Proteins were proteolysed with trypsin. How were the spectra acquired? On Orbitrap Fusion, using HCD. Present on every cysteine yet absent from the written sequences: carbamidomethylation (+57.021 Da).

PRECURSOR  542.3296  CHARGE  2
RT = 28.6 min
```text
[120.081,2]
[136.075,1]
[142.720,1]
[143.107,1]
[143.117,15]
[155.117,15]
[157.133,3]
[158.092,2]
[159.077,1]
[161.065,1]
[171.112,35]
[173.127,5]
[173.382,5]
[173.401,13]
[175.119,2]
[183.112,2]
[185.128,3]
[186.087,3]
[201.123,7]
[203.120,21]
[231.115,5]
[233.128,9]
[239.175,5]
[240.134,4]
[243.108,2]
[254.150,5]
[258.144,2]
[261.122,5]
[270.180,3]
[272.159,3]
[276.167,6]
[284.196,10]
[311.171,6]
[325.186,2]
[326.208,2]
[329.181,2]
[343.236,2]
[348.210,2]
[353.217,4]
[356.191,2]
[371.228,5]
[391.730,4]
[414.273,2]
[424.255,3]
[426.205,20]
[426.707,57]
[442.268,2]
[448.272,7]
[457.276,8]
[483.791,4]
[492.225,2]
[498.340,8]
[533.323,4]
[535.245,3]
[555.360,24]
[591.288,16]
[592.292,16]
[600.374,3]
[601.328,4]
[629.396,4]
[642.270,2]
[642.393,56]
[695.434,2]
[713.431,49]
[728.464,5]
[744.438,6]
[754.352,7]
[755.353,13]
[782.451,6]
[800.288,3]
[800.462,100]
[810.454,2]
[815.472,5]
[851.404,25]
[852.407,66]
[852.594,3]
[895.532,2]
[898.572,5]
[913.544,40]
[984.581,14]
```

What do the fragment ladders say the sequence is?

Precursor m/z = 542.3296, charge = 2+, neutral mass = 1082.645 Da.

y ladder, starting at 19.018 for water plus a proton, read from the C-terminus:
y1 175.119: +156.101 = R
y 498.340: +323.221 = a gap of unknown composition
y 555.360: +57.020 = G
y 642.393: +87.033 = S
y 713.431: +71.038 = A
y 800.462: +87.031 = S
y 913.544: +113.082 = L/I
y 984.581: +71.037 = A
Remaining mass between the last y ion and MH+: 99.07 = V

Starting from a proton (1.007), the b series reads from the N-terminus:
b2 171.112: +170.105 = a mass that would fit A + V, or G + L/I
b3 284.196: +113.084 = L/I
b4 371.228: +87.032 = S
b5 442.268: +71.040 = A

Partial sequence: VALSASG[323.221]R. L = Leu or Ile.

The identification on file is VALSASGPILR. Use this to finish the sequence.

PIL weighs 323.221, for the gap of 323.221.
The peptide's calculated mass is 1082.645 Da.

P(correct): 99%
Peaks accounted for:
- y1 +R, 175.12
- y4 +PIL, 498.34
- y5 +G, 555.36
- y6 +S, 642.39
- y7 +A, 713.43
- y8 +S, 800.46
- y9 +L, 913.54
- y9^2, 457.28
- y10 +A, 984.58
- b2 +VA, 171.11
- b3 +L, 284.20
- b4 +S, 371.23
- b5 +A, 442.27
- y1-17, 158.09
- y7-18^2, 348.21
- y8-18, 782.45
- y8-18^2, 391.73
- y9-18, 895.53
- y9-18^2, 448.27
- y10-18^2, 483.79
- b4-18, 353.22
- b5-18, 424.26
- a2, 143.12
- a4, 343.24
- a5, 414.27
- precursor-18^2, 533.32
- AL-28 internal, 157.13
- SA internal, 159.08
- LS-28 internal, 173.13
- LS-18 internal, 183.11
- AL internal, 185.13
- LS internal, 201.12
- ALS-18 internal, 254.15
- ALS internal, 272.16